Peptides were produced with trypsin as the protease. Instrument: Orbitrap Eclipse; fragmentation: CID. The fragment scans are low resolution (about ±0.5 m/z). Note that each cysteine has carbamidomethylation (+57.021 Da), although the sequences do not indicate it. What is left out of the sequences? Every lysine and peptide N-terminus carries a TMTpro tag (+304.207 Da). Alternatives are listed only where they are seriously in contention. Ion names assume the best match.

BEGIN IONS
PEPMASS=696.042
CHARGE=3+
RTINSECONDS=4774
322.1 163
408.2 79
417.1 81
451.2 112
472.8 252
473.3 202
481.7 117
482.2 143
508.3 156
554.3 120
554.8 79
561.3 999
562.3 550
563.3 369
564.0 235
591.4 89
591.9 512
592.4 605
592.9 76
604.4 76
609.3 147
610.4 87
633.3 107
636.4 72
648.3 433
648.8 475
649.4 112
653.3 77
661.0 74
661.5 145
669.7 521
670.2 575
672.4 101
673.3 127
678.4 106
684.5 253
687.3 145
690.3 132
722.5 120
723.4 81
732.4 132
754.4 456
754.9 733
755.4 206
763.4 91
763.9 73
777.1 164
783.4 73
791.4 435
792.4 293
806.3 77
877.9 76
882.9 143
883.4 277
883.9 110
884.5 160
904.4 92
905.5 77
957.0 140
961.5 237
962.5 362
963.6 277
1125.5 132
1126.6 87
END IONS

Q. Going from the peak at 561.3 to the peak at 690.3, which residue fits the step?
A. The peaks are 129.0 apart, matching glutamate (E) with residue mass 129.0.

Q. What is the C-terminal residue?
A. It is arginine (R).

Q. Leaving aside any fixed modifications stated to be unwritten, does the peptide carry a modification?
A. No modification to report.

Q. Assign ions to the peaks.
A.
322.1: y2
473.3: b2-18
481.7: y9^2+ or b6^2+
561.3: y5
591.9: b8^2+
604.4: b3
648.8: b9^2+
673.3: y6-17
690.3: y6
732.4: b4
754.4: b11-18^2+
763.4: b11^2+
791.4: y7
883.4: b14^2+
904.4: y8
957.0: b15^2+
961.5: y9
962.5: b6
963.6: b6 isotope
1125.5: b7
1126.6: b7 isotope

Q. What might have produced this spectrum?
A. SVLQTEYGLTEPAAFR
Certainty: firm

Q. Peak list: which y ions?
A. y2, y5, y6, y7, y8 and y9.

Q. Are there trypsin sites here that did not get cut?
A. Missed sites: 0.